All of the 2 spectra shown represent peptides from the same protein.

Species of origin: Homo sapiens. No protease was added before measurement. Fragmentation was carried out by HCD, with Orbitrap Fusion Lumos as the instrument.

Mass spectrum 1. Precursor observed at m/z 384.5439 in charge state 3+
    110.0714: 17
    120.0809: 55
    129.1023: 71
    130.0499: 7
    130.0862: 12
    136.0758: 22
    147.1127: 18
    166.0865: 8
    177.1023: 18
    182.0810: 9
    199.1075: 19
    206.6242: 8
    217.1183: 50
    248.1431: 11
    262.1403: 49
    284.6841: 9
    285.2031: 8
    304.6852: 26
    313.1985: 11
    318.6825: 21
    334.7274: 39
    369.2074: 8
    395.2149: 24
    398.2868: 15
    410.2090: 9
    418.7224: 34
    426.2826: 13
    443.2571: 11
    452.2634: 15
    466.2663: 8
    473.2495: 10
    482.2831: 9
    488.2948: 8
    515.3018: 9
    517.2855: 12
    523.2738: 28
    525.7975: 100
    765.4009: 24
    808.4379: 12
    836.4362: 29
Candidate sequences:
1. RTHQIEAVPT, almost certain, 99%
Peak annotations: 217.1183 is y2, 395.2149 is b3, 523.2738 is b4, 262.1403 is b4++, 318.6825 is b5++, 765.4009 is b6, 836.4362 is b7, 418.7224 is b7++, 199.1075 is y2-H2O, 410.2090 is b7-NH3++, 808.4379 is a7, 110.0714 is imm(H)

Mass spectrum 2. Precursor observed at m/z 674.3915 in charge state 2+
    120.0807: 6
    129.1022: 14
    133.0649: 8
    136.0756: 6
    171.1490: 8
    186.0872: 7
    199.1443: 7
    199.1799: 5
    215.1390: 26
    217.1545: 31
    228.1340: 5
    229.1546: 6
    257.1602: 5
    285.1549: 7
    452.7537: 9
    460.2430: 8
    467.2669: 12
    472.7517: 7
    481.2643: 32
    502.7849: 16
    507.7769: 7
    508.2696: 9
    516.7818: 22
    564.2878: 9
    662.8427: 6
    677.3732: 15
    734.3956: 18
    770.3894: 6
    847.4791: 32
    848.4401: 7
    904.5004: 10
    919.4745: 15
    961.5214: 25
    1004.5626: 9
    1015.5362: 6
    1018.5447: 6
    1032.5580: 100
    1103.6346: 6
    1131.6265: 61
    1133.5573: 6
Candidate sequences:
1. ALQHNLGIGGAVVV, almost certain, 99%
Peak annotations: 217.1545 is y2, 564.2878 is b5, 677.3732 is b6, 734.3956 is b7, 847.4791 is b8, 904.5004 is b9, 452.7537 is b9++, 961.5214 is b10, 481.2643 is b10++, 1032.5580 is b11, 516.7818 is b11++, 1131.6265 is b12, 199.1443 is y2-H2O, 472.7517 is b10-NH3++, 1015.5362 is b11-NH3, 507.7769 is b11-H2O++, 508.2696 is b11-NH3++, 1004.5626 is a11, 1103.6346 is a12, 186.0872 is GGA internal, 228.1340 is NL internal, 285.1549 is NLG internal

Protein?
Sterol carrier protein 2 (SCP2, P22307).

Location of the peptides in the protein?
ALQHNLGIGGAVVV (387-400), RTHQIEAVPT (415-424).

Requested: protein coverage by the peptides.
24 of 547 residues covered (4%).